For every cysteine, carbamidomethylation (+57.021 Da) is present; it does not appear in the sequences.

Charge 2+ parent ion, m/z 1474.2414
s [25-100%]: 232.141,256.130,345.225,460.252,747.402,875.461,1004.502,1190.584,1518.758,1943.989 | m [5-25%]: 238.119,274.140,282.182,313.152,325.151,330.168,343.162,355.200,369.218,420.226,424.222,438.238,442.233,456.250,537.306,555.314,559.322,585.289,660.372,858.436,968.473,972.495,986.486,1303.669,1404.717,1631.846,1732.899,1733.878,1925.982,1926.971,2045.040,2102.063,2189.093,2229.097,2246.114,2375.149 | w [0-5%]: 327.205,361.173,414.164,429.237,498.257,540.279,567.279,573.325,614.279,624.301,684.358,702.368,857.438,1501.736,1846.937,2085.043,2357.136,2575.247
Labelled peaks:
232.14,y2
256.13,b3-H2O
274.14,b3
313.15,int TPN
330.17,int SIE
343.16,int SGTP
345.23,y3
355.20,b4-H2O
361.17,int SSVS
429.24,int VSIE
442.23,b5-H2O
460.25,y4
540.28,int PNTLN
555.31,b6-H2O
559.32,y5
573.33,b6
660.37,y6
684.36,b7-H2O
702.37,b7
747.40,y7
858.44,y8-NH3
875.46,y8
972.50,y17++
986.49,b11-H2O
1004.50,b11
1190.58,y10
1303.67,y11
1404.72,y12
1501.74,y13-NH3
1518.76,y13
1631.85,y14
1732.90,y15
1846.94,y16
1925.98,b19-H2O
1926.97,b19-NH3
1943.99,b19
2045.04,y18
2085.04,y19-NH3
2102.06,y19
2189.09,y20
2229.10,y21-NH3
2246.11,y21
2357.14,y22-H2O
2375.15,y22
2575.25,y24
Proposed sequence: VSSVSIEGSGTPNTLNTLWEQSTVDLGR
Reliability: 75%
Close rivals: anything else, 25%

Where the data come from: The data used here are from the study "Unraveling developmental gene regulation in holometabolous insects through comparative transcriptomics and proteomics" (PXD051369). The origin of the sample is Bombyx mori. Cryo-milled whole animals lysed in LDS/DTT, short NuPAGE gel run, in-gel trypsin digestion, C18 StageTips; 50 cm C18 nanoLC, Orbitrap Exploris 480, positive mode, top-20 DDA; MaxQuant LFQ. Sample conditions: material: whole animal; time: pupa, day 3 post-pupation; stage: pupa. Proteolysis was carried out with trypsin. How were the spectra acquired? On Orbitrap Exploris 480, using HCD.